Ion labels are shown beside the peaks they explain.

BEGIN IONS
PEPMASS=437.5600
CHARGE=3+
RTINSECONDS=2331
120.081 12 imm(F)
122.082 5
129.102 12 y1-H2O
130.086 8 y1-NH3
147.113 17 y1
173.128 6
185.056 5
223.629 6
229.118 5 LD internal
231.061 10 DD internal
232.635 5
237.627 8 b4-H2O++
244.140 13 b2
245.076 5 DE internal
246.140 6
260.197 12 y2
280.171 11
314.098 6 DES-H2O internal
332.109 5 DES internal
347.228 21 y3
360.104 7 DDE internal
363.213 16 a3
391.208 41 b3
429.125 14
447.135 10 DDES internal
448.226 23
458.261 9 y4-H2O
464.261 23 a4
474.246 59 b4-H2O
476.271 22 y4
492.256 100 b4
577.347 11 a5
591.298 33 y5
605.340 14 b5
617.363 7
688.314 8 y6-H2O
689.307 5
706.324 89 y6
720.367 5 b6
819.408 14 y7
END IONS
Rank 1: RSFTLDDESLK
Confidence: 99%
Not ruled out: -
Mods: none | Molecular formula: C56H91N15O21 | Bond coverage: 9 of 10 | Taxon: Homo sapiens | Order not fixed by the main ion series: R1-S2

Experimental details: organism=Homo sapiens. Fragmentation used: HCD.